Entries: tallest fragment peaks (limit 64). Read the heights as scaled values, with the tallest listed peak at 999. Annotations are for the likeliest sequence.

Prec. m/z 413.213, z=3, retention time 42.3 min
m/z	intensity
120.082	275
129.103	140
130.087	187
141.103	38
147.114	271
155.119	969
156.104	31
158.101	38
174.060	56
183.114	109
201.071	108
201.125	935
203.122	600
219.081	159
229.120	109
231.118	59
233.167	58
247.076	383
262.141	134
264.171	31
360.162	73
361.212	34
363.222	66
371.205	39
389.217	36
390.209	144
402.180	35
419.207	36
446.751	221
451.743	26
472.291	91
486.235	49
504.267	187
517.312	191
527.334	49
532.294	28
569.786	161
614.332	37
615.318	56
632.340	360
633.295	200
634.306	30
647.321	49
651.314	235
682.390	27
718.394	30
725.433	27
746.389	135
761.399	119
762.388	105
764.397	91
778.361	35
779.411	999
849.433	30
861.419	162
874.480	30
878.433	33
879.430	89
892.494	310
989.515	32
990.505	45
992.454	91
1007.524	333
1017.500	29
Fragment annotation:
- y1 +K, 147.114
- y2 +D, 262.141
- y3 +V, 361.212
- y4 +R, 517.312
- y5 +D, 632.340
- y6 +F, 779.411
- y6(2+), 390.209
- y7 +L, 892.494
- y7(2+), 446.751
- y8 +D, 1007.524
- y8(2+), 504.267
- y9(2+) +M, 569.786
- b2 +VM, 231.118
- y1-H2O, 129.103
- y1-NH3, 130.087
- y5-H2O, 614.332
- y5-NH3, 615.318
- y6-H2O, 761.399
- y6-NH3, 762.388
- y7-H2O, 874.480
- y8-H2O, 989.515
- y8-NH3, 990.505
- a2, 203.122
- internal-DL-CO, 201.125
- internal-MD-CO, 219.081
- internal-DL, 229.120
- internal-MD, 247.076
- internal-MDL, 360.162
- internal-DRV, 371.205
- internal-FDR, 419.207
- internal-DRVD, 486.235
- internal-LFDR, 532.294
- F immonium, 120.082
Peptide: VMDLFDRVDK
Confidence: high
PTMs: none
Calculated monoisotopic mass: 1236.6173 Da
Bond coverage: 9 of 9
Source protein: Brain tumor protein-like (LOC113508404, A0A7E5X1Z5)

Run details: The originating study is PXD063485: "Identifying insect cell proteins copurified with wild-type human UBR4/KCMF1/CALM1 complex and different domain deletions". Organism: Trichoplusia ni. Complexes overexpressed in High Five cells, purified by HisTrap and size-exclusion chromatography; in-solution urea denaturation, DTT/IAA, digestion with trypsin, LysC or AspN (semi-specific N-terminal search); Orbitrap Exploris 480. Recorded for this sample: strain: High Five cells; material: purified recombinant human UBR4/KCMF1/CALM1 complex with copurified insect proteins; extract: HisTrap affinity and size-exclusion purification. Proteins were cut into peptides with trypsin. Which instrument and fragmentation? Orbitrap Exploris 480 and HCD.